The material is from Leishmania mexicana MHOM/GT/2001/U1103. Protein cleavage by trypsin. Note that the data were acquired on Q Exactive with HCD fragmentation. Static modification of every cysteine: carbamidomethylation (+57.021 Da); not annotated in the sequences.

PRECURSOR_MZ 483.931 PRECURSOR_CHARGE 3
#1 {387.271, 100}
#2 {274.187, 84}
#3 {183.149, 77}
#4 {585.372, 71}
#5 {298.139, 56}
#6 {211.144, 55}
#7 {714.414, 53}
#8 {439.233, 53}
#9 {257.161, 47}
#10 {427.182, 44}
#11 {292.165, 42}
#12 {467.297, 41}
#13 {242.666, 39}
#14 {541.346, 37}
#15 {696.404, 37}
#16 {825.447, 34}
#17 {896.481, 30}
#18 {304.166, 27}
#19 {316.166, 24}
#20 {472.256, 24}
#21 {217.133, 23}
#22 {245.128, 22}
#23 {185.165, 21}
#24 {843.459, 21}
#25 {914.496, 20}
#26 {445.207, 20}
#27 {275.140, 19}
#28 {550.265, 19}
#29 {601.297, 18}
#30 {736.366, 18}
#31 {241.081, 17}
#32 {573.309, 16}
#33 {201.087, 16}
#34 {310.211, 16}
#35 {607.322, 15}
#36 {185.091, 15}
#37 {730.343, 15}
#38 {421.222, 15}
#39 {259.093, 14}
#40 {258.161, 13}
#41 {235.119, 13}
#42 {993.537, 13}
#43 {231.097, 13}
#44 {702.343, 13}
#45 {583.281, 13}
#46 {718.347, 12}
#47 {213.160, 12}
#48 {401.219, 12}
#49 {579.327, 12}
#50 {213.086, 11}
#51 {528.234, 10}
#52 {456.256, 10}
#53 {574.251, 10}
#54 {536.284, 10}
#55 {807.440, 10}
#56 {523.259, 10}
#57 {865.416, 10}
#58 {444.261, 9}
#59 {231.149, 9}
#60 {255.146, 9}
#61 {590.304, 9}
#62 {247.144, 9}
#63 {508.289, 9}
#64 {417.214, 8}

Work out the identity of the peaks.
internal-PI-CO (183.149), internal-IV-CO (185.165), internal-AE (201.087), internal-PI (211.144), internal-ET-H2O (213.086), internal-IV (213.160), internal-FP-CO (217.133), internal-ET (231.097), internal-EE-H2O (241.081), y4++ (242.666), internal-FP (245.128), y2-NH3 (257.161), internal-EE (259.093), y2 (274.187), b2-NH3 (275.140), b2 (292.165), internal-PAE (298.139), b5++ (304.166), internal-PIV (310.211), internal-FPA (316.166), y3 (387.271), b3-H2O (421.222), internal-PAEE (427.182), b3 (439.233), internal-KFPA (444.261), internal-FPAE (445.207), y4-NH3 (467.297), a4 (508.289), b4 (536.284), a5 (579.327), y5 (585.372), b5 (607.322), y6-H2O (696.404), y6 (714.414), b6 (736.366), y7-H2O (825.447), y7 (843.459), b7 (865.416), y8-H2O (896.481), y8 (914.496), y9-H2O (993.537)

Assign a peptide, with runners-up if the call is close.
  YKFPAEETPIVR (99%)

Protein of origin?
Elongation factor Tu (LMXM_18_0740, E9ARL1), residues 171 to 182.

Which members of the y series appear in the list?
y2, y3, y4, y5, y6, y7 and y8.

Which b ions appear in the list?
b2, b3, b4, b5, b6 and b7.